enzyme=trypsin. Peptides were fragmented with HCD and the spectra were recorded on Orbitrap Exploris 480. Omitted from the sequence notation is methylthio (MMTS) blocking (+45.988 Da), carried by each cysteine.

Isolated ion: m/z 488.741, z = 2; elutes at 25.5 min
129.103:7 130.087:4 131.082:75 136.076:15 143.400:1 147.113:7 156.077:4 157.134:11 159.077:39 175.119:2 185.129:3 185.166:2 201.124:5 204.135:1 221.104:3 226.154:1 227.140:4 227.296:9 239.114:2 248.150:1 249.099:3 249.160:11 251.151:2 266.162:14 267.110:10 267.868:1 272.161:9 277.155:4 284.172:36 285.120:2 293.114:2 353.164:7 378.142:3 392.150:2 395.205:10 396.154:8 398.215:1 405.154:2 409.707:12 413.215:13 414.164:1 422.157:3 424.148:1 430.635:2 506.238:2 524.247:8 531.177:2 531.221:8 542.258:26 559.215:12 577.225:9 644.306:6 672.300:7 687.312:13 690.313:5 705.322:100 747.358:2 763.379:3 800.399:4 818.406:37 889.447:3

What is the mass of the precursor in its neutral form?
975.467 Da, which is the difference m/z − 1.00728 multiplied by 2.

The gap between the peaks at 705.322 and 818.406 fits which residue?
A residue mass of 113.084, that of leucine or isoleucine (L/I), matches the observed gap of 113.084.

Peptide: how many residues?
8 residues long.

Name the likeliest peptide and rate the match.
{"SAIYEEHK": "99%"}

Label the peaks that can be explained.
mz,ion
705.32,y5
131.08,a2
159.08,b2
818.41,y6
284.17,y2
542.26,y4
136.08,Imm-Y
266.16,y2-H2O
687.31,y5-H2O
413.22,y3
559.22,internal YEEH
409.71,y6(2+)
157.13,internal AI-CO
249.16,internal IY-CO
395.21,y3-H2O
267.11,internal EH
272.16,b3
524.25,y4-H2O
396.15,internal EEH
129.10,y1-H2O
147.11,y1
353.16,y5(2+)
130.09,y1-NH3
277.16,internal IY
800.40,y6-H2O
185.13,internal AI
378.14,internal EEH-H2O
422.16,internal YEE
249.10,internal EH-H2O
889.45,y7
239.11,internal EH-CO
293.11,internal YE

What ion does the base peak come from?
The ion at m/z 705.322 is y5, corresponding to the last 5 residues (YEEHK), charge 1+.

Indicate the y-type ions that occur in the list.
y1, y2, y3, y4, y5, y6 and y7.

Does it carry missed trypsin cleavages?
None were missed.

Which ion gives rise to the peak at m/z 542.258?
Assignment for m/z 542.258: y4, i.e. the last 4 residues (EEHK), charge 1+.